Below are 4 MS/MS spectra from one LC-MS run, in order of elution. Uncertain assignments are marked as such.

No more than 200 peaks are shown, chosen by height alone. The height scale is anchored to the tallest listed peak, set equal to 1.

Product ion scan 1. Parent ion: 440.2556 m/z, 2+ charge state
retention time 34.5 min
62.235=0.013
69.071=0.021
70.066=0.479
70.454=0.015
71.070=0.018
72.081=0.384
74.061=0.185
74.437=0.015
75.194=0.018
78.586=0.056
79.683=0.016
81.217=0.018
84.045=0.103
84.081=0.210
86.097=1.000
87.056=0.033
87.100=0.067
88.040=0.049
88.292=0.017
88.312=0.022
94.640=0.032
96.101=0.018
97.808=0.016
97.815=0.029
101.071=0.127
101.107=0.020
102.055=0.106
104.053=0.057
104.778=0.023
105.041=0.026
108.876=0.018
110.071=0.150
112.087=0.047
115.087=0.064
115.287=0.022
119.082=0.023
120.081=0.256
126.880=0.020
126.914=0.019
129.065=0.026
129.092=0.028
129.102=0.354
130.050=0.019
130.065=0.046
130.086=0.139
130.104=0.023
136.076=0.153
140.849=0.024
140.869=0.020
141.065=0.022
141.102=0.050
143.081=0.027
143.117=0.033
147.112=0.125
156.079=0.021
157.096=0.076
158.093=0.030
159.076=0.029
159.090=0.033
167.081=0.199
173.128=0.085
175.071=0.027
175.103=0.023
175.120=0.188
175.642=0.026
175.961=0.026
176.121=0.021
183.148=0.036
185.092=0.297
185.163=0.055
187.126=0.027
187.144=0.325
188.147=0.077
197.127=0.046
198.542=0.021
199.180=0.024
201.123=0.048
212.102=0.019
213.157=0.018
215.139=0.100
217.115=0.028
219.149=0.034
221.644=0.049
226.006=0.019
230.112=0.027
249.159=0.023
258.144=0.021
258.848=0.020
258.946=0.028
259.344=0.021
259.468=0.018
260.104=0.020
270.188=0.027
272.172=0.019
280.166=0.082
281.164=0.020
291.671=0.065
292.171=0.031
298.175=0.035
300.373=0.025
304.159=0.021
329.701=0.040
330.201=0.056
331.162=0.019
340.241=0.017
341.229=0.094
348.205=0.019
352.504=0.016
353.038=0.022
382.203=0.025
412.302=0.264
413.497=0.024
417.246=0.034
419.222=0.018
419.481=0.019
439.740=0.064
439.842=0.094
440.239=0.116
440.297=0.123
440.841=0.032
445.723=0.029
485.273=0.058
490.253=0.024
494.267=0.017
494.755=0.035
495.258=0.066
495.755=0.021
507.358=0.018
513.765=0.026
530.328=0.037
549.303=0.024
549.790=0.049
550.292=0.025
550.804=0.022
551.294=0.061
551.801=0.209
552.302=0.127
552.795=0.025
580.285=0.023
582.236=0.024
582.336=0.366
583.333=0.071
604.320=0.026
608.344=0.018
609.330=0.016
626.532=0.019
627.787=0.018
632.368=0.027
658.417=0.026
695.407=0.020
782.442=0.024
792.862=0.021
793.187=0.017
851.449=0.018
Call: SPLIGHQK (55%)
Peak labels: 147.112 y1 +K, 582.336 y5, 291.671 y5++, 185.092 b2 +SP, 298.175 b3 +L, 129.102 y1-H2O, 130.086 y1-NH3, 258.144 y2-NH3, 167.081 b2-H2O, 280.166 b3-H2O, 157.096 a2, 70.066 P immonium, 84.045 Q-NH3 immonium, 84.081 K-NH3 immonium, 86.097 L/I immonium, 101.071 Q immonium, 101.107 K immonium, 110.071 H immonium, 71.070 P immonium isotope, 87.100 L/I immonium isotope, 292.171 y5++ isotope

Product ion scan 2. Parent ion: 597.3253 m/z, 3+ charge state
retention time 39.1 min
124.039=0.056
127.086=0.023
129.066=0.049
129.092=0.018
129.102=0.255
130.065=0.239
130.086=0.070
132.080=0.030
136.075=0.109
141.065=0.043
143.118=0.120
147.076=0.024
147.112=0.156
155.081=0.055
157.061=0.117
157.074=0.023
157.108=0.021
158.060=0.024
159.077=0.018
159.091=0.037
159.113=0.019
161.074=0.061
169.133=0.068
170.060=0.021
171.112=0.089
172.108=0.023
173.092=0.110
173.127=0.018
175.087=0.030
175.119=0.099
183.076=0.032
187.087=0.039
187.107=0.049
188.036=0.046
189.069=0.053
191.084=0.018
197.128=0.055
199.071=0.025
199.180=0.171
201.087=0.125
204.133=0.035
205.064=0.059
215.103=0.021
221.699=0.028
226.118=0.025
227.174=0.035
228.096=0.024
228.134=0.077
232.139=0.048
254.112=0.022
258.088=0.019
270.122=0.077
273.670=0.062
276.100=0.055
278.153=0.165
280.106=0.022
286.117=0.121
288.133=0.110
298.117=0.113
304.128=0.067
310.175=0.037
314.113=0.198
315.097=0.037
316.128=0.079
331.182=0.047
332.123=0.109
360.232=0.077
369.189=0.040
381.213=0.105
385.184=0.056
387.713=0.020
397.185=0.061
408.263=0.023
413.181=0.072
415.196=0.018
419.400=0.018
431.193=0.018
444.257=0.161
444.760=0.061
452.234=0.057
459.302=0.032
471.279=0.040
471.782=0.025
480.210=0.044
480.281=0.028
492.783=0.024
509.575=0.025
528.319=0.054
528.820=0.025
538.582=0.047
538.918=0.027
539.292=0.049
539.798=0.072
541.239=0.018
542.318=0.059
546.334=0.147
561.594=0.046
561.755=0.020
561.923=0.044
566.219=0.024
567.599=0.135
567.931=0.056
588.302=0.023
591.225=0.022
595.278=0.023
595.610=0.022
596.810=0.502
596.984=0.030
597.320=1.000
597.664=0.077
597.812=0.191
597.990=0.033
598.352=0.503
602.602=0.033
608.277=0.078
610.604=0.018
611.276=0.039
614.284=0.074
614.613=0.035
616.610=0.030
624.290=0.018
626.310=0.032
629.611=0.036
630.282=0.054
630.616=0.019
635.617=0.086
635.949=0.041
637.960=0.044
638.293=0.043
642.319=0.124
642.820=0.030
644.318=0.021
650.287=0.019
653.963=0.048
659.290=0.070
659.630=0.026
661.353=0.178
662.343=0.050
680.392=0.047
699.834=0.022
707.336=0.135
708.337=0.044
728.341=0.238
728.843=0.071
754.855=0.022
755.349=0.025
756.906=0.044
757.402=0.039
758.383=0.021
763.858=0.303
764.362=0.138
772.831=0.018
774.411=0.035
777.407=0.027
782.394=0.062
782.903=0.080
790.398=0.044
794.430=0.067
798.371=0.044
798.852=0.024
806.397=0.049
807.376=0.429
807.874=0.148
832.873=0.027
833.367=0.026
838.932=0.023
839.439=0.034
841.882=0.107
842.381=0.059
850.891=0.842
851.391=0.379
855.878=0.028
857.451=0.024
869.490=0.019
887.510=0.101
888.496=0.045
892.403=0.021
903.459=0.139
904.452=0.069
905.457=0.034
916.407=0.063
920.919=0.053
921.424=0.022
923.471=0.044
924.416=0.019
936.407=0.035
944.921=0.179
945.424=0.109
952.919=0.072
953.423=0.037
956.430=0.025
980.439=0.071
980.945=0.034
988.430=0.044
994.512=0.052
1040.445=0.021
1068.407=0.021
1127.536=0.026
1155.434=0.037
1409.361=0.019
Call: LIGRKFGDPVVQSDMK (99%)
Modified residues: none | Chemical formula: C79H132N22O23S | Theoretical neutral mass: 1788.9556 Da | Error: -0.9 ppm
Peak labels: 147.112 y1 +K, 278.153 y2 +M, 480.210 y4 +SD, 608.277 y5 +Q, 707.336 y6 +V, 806.397 y7 +V, 903.459 y8 +P, 452.234 y8++, 782.394 y14++, 838.932 y15++ +I, 227.174 b2 +LI, 887.510 b8, 444.257 b8++, 492.783 b9++ +P, 542.318 b10++ +V, 756.906 b14++, 129.102 y1-H2O, 130.086 y1-NH3, 869.490 b8-H2O, 199.180 a2, 444.760 b8++ isotope, 708.337 y6 isotope, 757.402 b14++ isotope, 839.439 y15++ isotope
Further peaks fit a co-eluting peptide: EAAENSLVAYK (2+), giving 201.087 b2, 310.175 y2, 381.213 y3, 480.281 y4, 680.392 y6, 994.512 y9

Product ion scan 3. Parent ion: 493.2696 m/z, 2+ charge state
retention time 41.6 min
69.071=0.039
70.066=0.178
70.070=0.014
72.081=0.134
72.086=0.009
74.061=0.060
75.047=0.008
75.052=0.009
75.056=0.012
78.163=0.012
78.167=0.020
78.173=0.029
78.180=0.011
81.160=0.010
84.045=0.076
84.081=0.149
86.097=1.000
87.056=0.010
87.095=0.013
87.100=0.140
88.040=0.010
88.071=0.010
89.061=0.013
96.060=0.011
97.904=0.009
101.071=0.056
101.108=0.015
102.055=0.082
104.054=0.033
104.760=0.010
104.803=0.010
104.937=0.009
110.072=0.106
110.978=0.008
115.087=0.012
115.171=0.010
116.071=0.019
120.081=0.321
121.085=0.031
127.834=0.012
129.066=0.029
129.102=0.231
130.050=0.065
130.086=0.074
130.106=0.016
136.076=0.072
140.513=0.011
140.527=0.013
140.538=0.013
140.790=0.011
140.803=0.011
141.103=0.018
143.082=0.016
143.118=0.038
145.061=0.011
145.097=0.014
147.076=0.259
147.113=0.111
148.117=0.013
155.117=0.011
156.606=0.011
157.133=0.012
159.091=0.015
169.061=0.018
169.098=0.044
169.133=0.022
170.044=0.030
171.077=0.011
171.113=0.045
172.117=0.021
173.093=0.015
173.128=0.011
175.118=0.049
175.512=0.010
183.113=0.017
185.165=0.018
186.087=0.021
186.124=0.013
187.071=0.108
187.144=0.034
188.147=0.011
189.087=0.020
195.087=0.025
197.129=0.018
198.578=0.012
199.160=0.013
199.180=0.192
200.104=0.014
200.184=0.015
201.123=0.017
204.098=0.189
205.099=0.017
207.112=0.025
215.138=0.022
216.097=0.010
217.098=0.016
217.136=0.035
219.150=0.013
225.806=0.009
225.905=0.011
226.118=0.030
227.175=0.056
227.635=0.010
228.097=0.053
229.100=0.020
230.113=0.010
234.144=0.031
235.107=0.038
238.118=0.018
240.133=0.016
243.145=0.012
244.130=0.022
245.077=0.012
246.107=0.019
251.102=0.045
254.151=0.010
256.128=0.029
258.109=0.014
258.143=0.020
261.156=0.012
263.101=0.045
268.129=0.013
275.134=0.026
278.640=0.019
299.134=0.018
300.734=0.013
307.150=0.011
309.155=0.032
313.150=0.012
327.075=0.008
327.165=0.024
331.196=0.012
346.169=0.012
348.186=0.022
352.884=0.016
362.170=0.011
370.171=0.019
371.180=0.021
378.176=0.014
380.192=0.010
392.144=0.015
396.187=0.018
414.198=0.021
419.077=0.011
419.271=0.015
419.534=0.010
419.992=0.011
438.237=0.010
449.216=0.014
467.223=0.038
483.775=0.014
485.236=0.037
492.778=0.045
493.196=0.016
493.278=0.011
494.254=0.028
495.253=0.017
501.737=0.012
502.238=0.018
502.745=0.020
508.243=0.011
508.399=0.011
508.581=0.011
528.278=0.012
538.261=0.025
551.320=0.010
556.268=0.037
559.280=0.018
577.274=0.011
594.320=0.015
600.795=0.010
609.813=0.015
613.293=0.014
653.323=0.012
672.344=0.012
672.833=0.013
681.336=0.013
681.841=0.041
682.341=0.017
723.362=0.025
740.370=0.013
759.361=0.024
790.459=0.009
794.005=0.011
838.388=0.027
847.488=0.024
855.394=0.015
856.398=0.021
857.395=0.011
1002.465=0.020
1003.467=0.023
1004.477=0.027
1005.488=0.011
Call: LIPASASAAGQ (90%)
Modified residues: none | Chemical formula: C42H72N12O15 | Theoretical neutral mass: 984.5240 Da | Error: +0.6 ppm
Peak labels: 147.076 y1 +Q, 204.098 y2 +G, 275.134 y3 +A, 346.169 y4 +A, 759.361 y9, 227.175 b2 +LI, 129.066 y1-H2O, 130.050 y1-NH3, 186.087 y2-H2O, 187.071 y2-NH3, 258.109 y3-NH3, 199.180 a2, 200.104 int. AAG, 228.097 int. SAS-H2O, 230.113 int. ASA, 238.118 int. PAS-H2O, 246.107 int. SAS, 256.128 int. PAS, 327.165 int. PASA, 414.198 int. PASAS, 485.236 int. PASASA, 70.066 P immonium, 84.045 Q-NH3 immonium, 86.097 L/I immonium, 101.071 Q immonium, 87.100 L/I immonium isotope, 200.184 a2 isotope, 205.099 y2 isotope, 229.100 int. SAS-H2O isotope
Further peaks fit a co-eluting peptide: FDEVFSNK (2+), giving 147.113 y1, 261.156 y2, 263.101 b2, 348.186 y3, 392.144 b3, 495.253 y4, 838.388 y7

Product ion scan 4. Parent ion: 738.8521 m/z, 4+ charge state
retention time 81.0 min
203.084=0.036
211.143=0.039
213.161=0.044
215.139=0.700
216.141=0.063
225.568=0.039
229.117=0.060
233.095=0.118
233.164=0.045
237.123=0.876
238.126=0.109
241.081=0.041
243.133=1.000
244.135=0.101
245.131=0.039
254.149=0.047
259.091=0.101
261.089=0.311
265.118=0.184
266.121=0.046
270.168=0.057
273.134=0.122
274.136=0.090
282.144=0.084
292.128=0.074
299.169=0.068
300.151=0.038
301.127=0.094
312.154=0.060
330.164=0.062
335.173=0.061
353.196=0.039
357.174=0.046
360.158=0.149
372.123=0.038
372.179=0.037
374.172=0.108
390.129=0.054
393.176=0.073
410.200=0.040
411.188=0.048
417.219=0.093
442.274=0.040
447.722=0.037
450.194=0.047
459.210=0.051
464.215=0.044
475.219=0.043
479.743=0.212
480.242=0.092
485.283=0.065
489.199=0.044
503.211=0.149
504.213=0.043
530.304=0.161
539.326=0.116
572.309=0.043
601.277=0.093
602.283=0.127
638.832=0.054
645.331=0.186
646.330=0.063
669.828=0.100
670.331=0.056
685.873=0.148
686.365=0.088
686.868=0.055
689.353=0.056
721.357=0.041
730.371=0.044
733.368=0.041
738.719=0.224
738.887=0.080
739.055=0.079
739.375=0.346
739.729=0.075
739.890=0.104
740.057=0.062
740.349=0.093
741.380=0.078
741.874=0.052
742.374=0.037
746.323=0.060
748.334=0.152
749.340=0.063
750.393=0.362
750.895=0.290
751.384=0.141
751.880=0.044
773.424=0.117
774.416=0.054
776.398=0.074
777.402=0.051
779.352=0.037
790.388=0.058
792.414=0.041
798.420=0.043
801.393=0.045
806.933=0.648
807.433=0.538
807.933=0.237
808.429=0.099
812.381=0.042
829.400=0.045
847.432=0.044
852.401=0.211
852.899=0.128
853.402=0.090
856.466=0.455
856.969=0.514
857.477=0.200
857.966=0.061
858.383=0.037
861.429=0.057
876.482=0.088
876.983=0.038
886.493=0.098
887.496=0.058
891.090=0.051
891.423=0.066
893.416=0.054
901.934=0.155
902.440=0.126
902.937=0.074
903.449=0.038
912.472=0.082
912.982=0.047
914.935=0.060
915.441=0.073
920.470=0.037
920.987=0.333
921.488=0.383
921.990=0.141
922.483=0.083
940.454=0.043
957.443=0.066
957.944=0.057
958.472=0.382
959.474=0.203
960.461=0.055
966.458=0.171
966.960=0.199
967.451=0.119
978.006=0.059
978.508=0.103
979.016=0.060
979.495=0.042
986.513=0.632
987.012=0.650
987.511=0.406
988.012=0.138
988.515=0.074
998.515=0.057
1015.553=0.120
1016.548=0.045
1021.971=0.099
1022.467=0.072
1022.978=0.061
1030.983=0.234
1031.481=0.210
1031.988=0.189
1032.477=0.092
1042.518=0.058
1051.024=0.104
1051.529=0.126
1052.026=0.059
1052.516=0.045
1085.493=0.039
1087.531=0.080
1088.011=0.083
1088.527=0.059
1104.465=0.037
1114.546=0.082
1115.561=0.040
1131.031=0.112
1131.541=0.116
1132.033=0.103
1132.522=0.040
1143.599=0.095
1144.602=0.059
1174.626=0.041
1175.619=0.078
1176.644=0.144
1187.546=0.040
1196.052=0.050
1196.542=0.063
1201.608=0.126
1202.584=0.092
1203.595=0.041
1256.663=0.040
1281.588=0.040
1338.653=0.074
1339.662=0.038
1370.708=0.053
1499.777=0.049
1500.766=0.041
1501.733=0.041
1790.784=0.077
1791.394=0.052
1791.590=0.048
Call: TYQGLESLEEVCVYHSGVPIFHEGMK (99%)
Modified residues: none | Chemical formula: C132H198N32O41S2 | Theoretical neutral mass: 2951.3834 Da | Error: -1.4 ppm
Peak labels: 335.173 y3 +GMK, 464.215 y4 +E, 601.277 y5 +H, 748.334 y6 +F, 861.429 y7 +I, 958.472 y8 +P, 479.743 y8++, 1114.546 y10 +GV, 1201.608 y11 +S, 1338.653 y12 +H, 669.828 y12++, 1501.733 y13 +Y, 852.401 y15++ +CV, 901.934 y16++ +V, 966.458 y17++ +E, 1030.983 y18++ +E, 1087.531 y19++ +L, 1131.031 y20++ +S, 265.118 b2 +TY, 393.176 b3 +Q, 450.194 b4 +G, 779.352 b7 +LES, 940.454 y8-H2O, 893.416 y16-NH3++, 957.443 y17-H2O++, 1021.971 y18-H2O++, 237.123 a2, 254.149 int. GVP, 299.169 int. QGL, 312.154 int. LES-H2O, 330.164 int. LES, 459.210 int. ESLE, 238.126 a2 isotope, 266.121 b2 isotope, 480.242 y8++ isotope, 670.331 y12++ isotope, 749.340 y6 isotope, 852.899 y15++ isotope, 853.402 y15++ 2nd isotope, 902.440 y16++ isotope, 902.937 y16++ 2nd isotope, 957.944 y17-H2O++ isotope, 959.474 y8 isotope, 966.960 y17++ isotope, 1022.467 y18-H2O++ isotope, 1022.978 y18-H2O++ 2nd isotope, 1031.481 y18++ isotope, 1031.988 y18++ 2nd isotope, 1131.541 y20++ isotope, 1132.033 y20++ 2nd isotope, 1339.662 y12 isotope
Further peaks fit a co-eluting peptide: LEMEVLENLQELKDLNQR (3+), giving 243.133 b2, 374.172 b3, 417.219 y3, 503.211 b4, 530.304 y4, 602.283 b5, 645.331 y5, 773.424 y6, 1015.553 y8, 1143.599 y9, 1499.777 y12

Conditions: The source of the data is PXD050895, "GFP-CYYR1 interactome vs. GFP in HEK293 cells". The sample derives from Homo sapiens. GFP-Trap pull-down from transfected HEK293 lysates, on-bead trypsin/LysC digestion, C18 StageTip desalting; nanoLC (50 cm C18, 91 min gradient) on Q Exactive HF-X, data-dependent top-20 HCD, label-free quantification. Sample conditions: strain: HEK293; material: cell lysate; extract: GFP-Trap affinity pull-down. Digestion of the proteins employed trypsin. These are HCD spectra acquired on Q Exactive HF-X.